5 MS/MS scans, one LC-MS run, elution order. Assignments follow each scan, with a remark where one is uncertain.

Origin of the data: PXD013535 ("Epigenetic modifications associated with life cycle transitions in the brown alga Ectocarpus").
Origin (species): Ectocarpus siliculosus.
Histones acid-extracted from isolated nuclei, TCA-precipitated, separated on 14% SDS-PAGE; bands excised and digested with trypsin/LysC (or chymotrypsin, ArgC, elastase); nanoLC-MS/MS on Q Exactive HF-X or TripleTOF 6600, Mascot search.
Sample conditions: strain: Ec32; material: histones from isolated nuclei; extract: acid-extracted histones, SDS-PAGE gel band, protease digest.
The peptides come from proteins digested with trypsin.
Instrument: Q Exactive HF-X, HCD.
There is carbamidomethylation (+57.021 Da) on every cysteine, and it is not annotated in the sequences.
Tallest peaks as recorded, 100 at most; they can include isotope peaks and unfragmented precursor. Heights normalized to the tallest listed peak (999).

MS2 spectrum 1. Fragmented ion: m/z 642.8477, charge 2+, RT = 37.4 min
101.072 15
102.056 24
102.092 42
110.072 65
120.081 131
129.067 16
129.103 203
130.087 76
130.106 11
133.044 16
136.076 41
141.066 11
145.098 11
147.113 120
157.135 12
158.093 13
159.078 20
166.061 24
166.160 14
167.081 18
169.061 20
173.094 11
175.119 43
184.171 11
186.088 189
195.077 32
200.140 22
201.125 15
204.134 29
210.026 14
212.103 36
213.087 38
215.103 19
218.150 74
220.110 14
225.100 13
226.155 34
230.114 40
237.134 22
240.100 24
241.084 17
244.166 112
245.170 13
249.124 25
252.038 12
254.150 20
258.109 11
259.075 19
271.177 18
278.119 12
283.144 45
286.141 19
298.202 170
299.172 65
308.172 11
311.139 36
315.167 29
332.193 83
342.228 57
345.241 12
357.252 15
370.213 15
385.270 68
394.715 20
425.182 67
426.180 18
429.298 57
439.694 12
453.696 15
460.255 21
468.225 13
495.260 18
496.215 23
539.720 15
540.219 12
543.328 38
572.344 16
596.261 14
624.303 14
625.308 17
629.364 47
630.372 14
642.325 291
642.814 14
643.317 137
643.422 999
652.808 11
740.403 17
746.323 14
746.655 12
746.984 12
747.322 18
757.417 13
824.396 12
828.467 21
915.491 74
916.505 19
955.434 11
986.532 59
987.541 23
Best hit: ANIASAQGPTGLGK [confident, 99%]
Assigned peaks:
147.113  y1
204.134  y2
572.344  y6
629.364  y7
757.417  y8
828.467  y9
915.491  y10
986.532  y11
186.088  b2
299.172  b3
370.213  b4
129.103  y1-H2O
130.087  y1-NH3
740.403  y8-NH3
169.061  b2-NH3
158.093  a2
271.177  a3
212.103  int(ASA-H2O)
230.114  int(ASA)
101.072  Q immonium
130.106  y1-H2O M+1
630.372  y7 M+1
987.541  y11 M+1

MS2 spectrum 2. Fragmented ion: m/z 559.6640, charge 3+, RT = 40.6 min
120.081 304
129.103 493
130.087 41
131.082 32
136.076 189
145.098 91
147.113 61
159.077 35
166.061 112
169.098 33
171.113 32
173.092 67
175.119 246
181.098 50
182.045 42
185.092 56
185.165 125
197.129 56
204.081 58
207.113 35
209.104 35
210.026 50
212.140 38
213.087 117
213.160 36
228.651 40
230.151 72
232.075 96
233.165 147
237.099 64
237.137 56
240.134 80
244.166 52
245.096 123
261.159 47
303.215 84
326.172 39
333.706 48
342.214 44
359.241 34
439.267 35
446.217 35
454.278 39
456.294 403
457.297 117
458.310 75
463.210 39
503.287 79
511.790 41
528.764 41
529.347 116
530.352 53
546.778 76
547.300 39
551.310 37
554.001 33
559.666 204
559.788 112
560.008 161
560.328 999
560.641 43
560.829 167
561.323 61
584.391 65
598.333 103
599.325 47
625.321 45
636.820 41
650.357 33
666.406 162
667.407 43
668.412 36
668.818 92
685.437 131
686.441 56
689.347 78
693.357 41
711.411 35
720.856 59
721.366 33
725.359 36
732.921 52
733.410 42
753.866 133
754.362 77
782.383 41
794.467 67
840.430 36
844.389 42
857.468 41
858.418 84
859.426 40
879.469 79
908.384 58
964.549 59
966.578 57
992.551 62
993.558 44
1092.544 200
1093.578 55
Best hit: VLRDNIQ(-nh3)GITKPAIR [likely, 70%]
Assigned peaks:
175.119  y1
359.241  y3
456.294  y4
228.651  y4++
584.391  y5
685.437  y6
966.578  y9
732.921  y13++
213.160  b2
598.333  b5
711.411  b6
879.469  b8
992.551  b9
547.300  b10++
342.214  y3-NH3
439.267  y4-NH3
185.165  a2
559.666  parent+++
457.297  y4 M+1
686.441  y6 M+1
993.558  b9 M+1

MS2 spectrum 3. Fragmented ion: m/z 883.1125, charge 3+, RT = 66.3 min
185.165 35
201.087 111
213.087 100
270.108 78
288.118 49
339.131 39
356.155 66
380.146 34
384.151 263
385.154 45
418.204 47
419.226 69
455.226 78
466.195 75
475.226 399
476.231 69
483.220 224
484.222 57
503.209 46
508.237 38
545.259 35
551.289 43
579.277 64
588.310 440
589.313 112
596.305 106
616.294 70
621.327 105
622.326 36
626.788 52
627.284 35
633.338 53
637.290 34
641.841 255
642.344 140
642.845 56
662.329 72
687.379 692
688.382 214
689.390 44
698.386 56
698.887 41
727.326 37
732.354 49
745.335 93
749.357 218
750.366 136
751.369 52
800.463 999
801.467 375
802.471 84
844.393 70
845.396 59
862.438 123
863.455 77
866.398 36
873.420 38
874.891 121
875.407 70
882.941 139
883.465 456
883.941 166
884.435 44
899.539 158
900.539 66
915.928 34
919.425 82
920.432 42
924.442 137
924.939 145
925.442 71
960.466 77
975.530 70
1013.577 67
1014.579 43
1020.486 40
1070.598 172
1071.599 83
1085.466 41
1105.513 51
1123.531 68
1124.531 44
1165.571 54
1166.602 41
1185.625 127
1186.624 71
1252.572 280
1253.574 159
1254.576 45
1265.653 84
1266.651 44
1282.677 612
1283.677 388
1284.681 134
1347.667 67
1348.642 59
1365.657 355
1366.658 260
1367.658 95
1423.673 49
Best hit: AESSQLEKSYELPDGNVIVIGNER [confident, 99%]
Assigned peaks:
418.204  y3
475.226  y4
588.310  y5
687.379  y6
800.463  y7
899.539  y8
1013.577  y9
1070.598  y10
1185.625  y11
1282.677  y12
641.841  y12++
698.386  y13++
201.087  b2
288.118  b3
503.209  b5
616.294  b6
745.335  b7
873.420  b8
960.466  b9
1123.531  b10
1252.572  b11
626.788  b11++
1365.657  b12
924.442  b17++
1265.653  y12-NH3
270.108  b3-H2O
727.326  b7-H2O
1105.513  b10-H2O
1348.642  b12-NH3
866.398  b16-NH3++
915.928  b17-NH3++
213.087  int(PD)
380.146  int(SYE)
384.151  int(PDGN)
483.220  int(PDGNV)
508.237  int(EKSY)
596.305  int(PDGNVI)
385.154  int(PDGN) M+1
476.231  y4 M+1
484.222  int(PDGNV) M+1
589.313  y5 M+1
627.284  b11++ M+1
642.344  y12++ M+1
642.845  y12++ M+2
688.382  y6 M+1
689.390  y6 M+2
698.887  y13++ M+1
801.467  y7 M+1
802.471  y7 M+2
900.539  y8 M+1
924.939  b17++ M+1
925.442  b17++ M+2
1014.579  y9 M+1
1071.599  y10 M+1
1124.531  b10 M+1
1186.624  y11 M+1
1253.574  b11 M+1
1254.576  b11 M+2
1266.651  y12-NH3 M+1
1283.677  y12 M+1
1284.681  y12 M+2
1366.658  b12 M+1
1367.658  b12 M+2

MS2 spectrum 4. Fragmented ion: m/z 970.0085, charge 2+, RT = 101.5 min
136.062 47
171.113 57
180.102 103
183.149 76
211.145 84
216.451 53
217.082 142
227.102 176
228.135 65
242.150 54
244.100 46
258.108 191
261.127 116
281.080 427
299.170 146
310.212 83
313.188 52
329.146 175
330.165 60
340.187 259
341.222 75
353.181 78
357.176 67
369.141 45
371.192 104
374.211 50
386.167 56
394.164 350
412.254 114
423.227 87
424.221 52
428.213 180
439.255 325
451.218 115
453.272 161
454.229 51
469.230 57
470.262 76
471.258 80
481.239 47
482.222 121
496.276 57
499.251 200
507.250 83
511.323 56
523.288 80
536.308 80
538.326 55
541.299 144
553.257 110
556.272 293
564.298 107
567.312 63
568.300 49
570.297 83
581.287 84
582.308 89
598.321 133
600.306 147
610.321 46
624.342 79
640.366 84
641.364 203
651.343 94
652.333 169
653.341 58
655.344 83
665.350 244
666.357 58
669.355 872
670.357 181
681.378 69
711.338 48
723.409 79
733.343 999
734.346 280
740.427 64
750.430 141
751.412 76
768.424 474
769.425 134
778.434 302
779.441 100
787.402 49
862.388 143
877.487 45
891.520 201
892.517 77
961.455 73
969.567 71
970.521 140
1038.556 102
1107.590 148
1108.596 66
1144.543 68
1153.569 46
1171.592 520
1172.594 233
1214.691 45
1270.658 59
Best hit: AVQEAGLVPIVEPEILM(ox)D [confident, 99%]
Assigned peaks:
281.080  y2
394.164  y3
507.250  y4
733.343  y6
862.388  y7
961.455  y8
1171.592  y10
1270.658  y11
171.113  b2
299.170  b3
428.213  b4
499.251  b5
556.272  b6
669.355  b7
768.424  b8
217.082  y2-CH4SO
330.165  y3-CH4SO
1107.590  y10-CH4SO
1153.569  y10-H2O
481.239  b5-H2O
482.222  b5-NH3
651.343  b7-H2O
652.333  b7-NH3
471.258  a5
641.364  a7
740.427  a8
183.149  int(PI-CO)
211.145  int(PI)
227.102  int(EP)
228.135  int(VQ)
242.150  int(AGL)
258.108  int(QE)
261.127  int(LM(ox))
310.212  int(LVP)
329.146  int(QEA)
340.187  int(PEI)
357.176  int(VQE)
371.192  int(EAGL)
374.211  int(ILM(ox))
386.167  int(QEAG)
439.255  int(PIVE)
453.272  int(PEIL)
469.230  int(EPEI)
536.308  int(PIVEP)
600.306  int(PEILM(ox))
665.350  int(PIVEPE)
653.341  b7-NH3 M+1
666.357  int(PIVEPE) M+1
670.357  b7 M+1
734.346  y6 M+1
769.425  b8 M+1
1108.596  y10-CH4SO M+1
1172.594  y10 M+1

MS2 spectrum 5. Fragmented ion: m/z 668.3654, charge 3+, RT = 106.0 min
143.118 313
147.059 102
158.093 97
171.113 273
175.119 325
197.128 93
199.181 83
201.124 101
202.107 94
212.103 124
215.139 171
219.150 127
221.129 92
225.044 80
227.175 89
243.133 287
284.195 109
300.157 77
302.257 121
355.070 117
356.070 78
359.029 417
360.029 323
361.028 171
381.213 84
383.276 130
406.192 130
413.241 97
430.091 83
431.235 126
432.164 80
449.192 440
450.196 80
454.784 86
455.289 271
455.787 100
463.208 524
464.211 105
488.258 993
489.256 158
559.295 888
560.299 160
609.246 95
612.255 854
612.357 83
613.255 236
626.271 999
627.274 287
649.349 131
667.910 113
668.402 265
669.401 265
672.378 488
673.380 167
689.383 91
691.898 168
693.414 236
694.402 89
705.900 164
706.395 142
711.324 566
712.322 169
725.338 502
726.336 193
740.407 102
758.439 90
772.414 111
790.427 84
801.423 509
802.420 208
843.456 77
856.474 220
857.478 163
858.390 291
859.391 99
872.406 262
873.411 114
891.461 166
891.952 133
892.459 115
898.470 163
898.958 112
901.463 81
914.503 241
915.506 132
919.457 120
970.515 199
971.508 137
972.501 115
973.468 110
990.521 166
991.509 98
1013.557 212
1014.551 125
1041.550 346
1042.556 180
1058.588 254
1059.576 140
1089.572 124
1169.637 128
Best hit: AVLEYLTAEVLELAGNAAR [confident, 99%]
Assigned peaks:
175.119  y1
431.235  y4
488.258  y5
559.295  y6
672.378  y7
801.423  y8
914.503  y9
1013.557  y10
171.113  b2
284.195  b3
413.241  b4
689.383  b6
790.427  b7
990.521  b9
1089.572  b10
158.093  y1-NH3
649.349  y13-NH3++
772.414  b7-H2O
843.456  b8-H2O
143.118  a2
300.157  int(AEV)
455.289  int(VLEL)
560.299  y6 M+1
673.380  y7 M+1
802.420  y8 M+1
915.506  y9 M+1
1014.551  y10 M+1